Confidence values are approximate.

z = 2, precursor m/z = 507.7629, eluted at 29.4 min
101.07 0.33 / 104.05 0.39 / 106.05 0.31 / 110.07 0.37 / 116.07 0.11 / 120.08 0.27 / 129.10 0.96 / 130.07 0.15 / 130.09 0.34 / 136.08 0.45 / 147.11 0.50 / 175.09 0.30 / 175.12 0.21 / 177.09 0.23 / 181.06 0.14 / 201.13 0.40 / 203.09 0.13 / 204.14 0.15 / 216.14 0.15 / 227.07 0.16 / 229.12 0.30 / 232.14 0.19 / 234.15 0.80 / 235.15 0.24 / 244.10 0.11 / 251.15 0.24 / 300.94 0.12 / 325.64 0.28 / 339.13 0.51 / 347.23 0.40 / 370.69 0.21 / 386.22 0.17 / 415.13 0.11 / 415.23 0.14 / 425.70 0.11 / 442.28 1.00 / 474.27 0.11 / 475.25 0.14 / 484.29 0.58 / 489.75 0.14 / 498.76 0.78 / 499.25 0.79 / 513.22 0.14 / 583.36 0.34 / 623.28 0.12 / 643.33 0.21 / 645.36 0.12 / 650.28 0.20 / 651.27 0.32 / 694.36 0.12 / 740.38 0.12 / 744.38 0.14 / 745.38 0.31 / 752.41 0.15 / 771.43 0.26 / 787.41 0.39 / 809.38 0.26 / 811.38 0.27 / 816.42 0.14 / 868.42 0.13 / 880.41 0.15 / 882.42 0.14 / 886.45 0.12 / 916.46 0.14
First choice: QDGMVHISK
P(correct): 99%
Runners-up: none
Molecular formula: C42H71N13O14S
Measured neutral mass: 1013.511 Da
Residues the ladder does not order: G3-M4
Annotation:
147.11  y1
234.15  y2
347.23  y3
484.29  y4
583.36  y5
771.43  y7
386.22  y7 2+
886.45  y8
244.10  b2
129.10  y1-H2O
130.09  y1-NH3
216.14  y2-H2O
227.07  b2-NH3
415.13  b4-NH3
513.22  b5-H2O
650.28  b6-H2O
651.27  b6-NH3
325.64  b6-H2O 2+
425.70  b8-H2O 2+
101.07  a1
498.76  parent-H2O 2+
499.25  parent-NH3 2+
201.13  internal-IS
251.15  internal-HI
104.05  imm M
110.07  imm H

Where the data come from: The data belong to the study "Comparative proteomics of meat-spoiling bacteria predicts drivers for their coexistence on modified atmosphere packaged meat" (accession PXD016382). The proteins had been digested by trypsin. Mass spectrometer: Q Exactive HF-X. Fragmentation method: HCD.